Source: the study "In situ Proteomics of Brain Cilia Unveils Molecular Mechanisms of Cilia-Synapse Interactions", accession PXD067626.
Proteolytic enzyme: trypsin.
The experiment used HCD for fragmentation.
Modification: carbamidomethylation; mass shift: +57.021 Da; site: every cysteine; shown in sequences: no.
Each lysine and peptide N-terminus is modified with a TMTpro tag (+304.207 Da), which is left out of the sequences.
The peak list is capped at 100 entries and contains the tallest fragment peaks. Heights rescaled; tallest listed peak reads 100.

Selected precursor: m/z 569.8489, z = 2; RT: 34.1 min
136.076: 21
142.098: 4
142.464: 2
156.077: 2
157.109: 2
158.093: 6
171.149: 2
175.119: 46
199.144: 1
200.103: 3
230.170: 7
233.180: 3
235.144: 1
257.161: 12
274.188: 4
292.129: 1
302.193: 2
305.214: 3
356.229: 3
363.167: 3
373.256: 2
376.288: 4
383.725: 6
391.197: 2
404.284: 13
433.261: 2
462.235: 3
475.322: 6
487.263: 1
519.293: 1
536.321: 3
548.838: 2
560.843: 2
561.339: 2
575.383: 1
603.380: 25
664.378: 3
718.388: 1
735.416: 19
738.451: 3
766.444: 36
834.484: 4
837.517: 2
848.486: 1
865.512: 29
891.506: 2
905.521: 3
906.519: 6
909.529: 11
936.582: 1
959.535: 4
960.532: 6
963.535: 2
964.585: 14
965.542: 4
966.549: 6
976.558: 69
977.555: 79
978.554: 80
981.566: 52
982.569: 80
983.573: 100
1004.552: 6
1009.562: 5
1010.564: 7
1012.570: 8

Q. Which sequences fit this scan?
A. VAQYVVR
Estimated confidence: 99%

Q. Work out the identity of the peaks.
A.
| m/z | ion |
|---|---|
| 175.119 | y1 |
| 274.188 | y2 |
| 373.256 | y3 |
| 536.321 | y4 |
| 664.378 | y5 |
| 735.416 | y6 |
| 404.284 | b1 |
| 475.322 | b2 |
| 603.380 | b3 |
| 766.444 | b4 |
| 865.512 | b5 |
| 964.585 | b6 |
| 157.109 | y1-H2O |
| 158.093 | y1-NH3 |
| 257.161 | y2-NH3 |
| 356.229 | y3-NH3 |
| 519.293 | y4-NH3 |
| 718.388 | y6-NH3 |
| 848.486 | b5-NH3 |
| 376.288 | a1 |
| 575.383 | a3 |
| 738.451 | a4 |
| 837.517 | a5 |
| 936.582 | a6 |
| 560.843 | precursor-H2O²⁺ |
| 561.339 | precursor-NH3²⁺ |
| 363.167 | internal-AQY |
| 391.197 | internal-QYV |
| 462.235 | internal-AQYV |
| 136.076 | imm Y |
| 305.214 | cleaved tag |

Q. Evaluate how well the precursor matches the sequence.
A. theoretical_mz=569.8488; error=+0.1 ppm.